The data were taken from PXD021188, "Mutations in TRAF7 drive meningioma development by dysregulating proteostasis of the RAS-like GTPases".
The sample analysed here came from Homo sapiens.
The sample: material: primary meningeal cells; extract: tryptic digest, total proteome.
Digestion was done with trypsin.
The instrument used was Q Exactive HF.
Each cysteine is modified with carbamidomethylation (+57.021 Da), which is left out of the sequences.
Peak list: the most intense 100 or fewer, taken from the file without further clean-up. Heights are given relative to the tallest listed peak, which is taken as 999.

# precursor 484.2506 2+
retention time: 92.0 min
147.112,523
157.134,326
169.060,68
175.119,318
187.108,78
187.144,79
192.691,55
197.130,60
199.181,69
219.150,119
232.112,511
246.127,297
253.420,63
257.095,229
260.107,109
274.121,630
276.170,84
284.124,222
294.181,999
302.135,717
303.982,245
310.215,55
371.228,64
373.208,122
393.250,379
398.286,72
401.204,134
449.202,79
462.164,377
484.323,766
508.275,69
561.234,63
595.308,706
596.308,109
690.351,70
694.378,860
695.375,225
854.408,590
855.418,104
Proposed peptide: LCVSDVFK
Match confidence: 99%
Molecular formula: C43H70N10O13S
Error: +2.3 ppm
Bonds covered: 7 of 7
Protein: HBS1-like protein (HBS1L, Q9Y450)
Measured neutral mass: 966.487 Da
Order not shown by the fragments: none
Matched peaks: 147.11 (y1), 187.11 (VS internal), 232.11 (CV-28 internal), 246.13 (a2), 260.11 (CV internal), 274.12 (b2), 276.17 (y2-18), 284.12 (VSD-18 internal), 294.18 (y2), 302.14 (VSD internal), 393.25 (y3), 401.20 (VSDV internal), 449.20 (SDVF internal), 462.16 (CVSD internal), 508.28 (y4), 595.31 (y5), 596.31 (y5 13C), 694.38 (y6), 695.38 (y6 13C), 854.41 (y7), 855.42 (y7 13C)